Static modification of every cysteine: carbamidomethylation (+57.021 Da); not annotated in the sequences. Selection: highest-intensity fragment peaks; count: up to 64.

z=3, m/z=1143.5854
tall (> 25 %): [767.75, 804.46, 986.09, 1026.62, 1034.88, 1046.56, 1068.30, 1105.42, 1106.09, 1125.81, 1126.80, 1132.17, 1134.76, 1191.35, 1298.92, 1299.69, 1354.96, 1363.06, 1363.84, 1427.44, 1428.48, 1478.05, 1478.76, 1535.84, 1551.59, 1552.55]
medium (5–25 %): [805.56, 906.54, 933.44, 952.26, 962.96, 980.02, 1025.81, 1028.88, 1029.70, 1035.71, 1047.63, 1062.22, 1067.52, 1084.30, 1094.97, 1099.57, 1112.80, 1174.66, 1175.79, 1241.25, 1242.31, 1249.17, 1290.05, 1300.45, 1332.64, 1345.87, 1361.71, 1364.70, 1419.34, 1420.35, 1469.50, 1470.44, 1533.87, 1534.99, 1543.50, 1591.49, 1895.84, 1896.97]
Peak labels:
* 804.46 = y8+
* 933.44 = y9+ +E
* 1046.56 = y10+ +L
* 1174.66 = y11+ +K
* 1533.87 = y15+
* 767.75 = y15++
* 906.54 = y17++ +YD
* 1084.30 = y20++ +VQQ
* 1134.76 = y21++ +T
* 1191.35 = y22++ +I
* 1298.92 = y24++ +NT
* 1363.06 = y25++ +E
* 1427.44 = y26++ +K
* 1478.05 = y27++ +T
* 1551.59 = y28++ +F
* 1105.42 = y30+++ +LV
* 1361.71 = b12+
* 1895.84 = b16+
* 1591.49 = b29++
* 1034.88 = y19++ or y28+++
* 1332.64 = y13+ or b24-H2O++
* 805.56 = y8+ isotope
* 1047.63 = y10+ isotope
* 1175.79 = y11+ isotope
* 1896.97 = b16+ isotope
Best candidate: DLVFTKENTITVQQYDSNGTKLEGSAVEITK
Posterior probability: 99%
PTMs: none
Molecular formula: C149H242N38O54
Calculated monoisotopic mass: 3427.7359 Da
Matched intensity: 45%
Protein's organism: Borreliella burgdorferi
Residues whose order the peaks leave open: L2-V3, N8-T9, Y15-D16, S17-T20, G24-I29, T30-K31

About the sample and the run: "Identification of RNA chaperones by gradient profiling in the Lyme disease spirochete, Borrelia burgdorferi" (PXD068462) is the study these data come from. The sample is from Borreliella burgdorferi. Gradient profiling of Borrelia burgdorferi lysate on a glycerol gradient to find RNA-binding proteins that co-sediment with small RNAs and nascent mRNAs. Proteins in each gradient fraction of one lysate were identified by label-free LC-MS/MS; candidate proteins were then tested for RNA chaperone activity in vitro. Cell lysate separated on 10-40% glycerol gradient into 20 fractions; filter-aided SDS/urea digestion with trypsin, C18 desalting; nanoAcquity BEH C18 nanoLC, LTQ Orbitrap Velos, top-10 data-dependent CID, label-free. Conditions of this sample: run type: fraction series; strain: B31-5A4; material: cell lysate; medium: BSK-II medium; extract: glycerol gradient 10-40% fraction; fraction: fraction 1. The digestion used trypsin. Run on LTQ Orbitrap Velos, fragmented with CID. Fragment masses are of low resolution, good to about 0.5 m/z.